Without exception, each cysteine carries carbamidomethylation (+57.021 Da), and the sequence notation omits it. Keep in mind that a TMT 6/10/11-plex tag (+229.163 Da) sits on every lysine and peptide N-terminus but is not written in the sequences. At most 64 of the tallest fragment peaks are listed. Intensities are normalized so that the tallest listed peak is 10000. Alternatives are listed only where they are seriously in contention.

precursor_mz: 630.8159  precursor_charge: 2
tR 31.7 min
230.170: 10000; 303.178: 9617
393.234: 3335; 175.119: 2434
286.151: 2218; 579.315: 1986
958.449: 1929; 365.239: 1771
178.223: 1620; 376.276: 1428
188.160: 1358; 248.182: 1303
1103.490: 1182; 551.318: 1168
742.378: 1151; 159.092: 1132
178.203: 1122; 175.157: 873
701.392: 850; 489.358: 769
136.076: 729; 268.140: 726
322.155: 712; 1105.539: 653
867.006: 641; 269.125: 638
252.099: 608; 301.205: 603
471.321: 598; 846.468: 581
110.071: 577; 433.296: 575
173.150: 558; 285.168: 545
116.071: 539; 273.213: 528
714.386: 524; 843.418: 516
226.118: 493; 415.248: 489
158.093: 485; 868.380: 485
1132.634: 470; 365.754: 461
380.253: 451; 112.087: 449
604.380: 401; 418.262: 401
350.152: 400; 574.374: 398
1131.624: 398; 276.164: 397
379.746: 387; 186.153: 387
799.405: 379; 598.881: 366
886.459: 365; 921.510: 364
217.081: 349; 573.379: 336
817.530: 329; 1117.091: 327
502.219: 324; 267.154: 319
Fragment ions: 112.087 -> immonium R-NH3; 136.076 -> immonium Y; 158.093 -> y1-NH3; 159.092 -> immonium W; 175.119 -> y1; 217.081 -> internal TD; 230.170 -> whole tag; 285.168 -> y2-H2O; 286.151 -> y2-NH3; 303.178 -> y2; 322.155 -> internal WY-CO; 350.152 -> internal WY; 365.239 -> a1; 393.234 -> b1; 502.219 -> y4-NH3; 551.318 -> a2; 579.315 -> b2; 714.386 -> a3; 742.378 -> b3; 843.418 -> b4; 958.449 -> b5
Assignment: YWYTDQR [99%]
Modifications: only the fixed ones
Formula: C56[13C]4H82N13[15N]O16
Matched intensity: 61%
Protein match: Asparagine--tRNA ligase, cytoplasmic (Nars1, Q8BP47)
Measured neutral mass: 1259.617 Da
Specificity: one end was not made by the enzyme
Order taken from the database: none

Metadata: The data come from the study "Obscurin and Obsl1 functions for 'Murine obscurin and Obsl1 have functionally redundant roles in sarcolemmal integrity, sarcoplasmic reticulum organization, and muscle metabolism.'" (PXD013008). This one is from Mus musculus. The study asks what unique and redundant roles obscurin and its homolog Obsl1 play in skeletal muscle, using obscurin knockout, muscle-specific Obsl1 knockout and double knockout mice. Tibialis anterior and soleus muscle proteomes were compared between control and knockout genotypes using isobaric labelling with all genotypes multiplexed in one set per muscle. Sample details: run type: fraction series; material: soleus muscle. Digestion was done with trypsin. Instrument: LTQ Orbitrap Elite; fragmentation: HCD.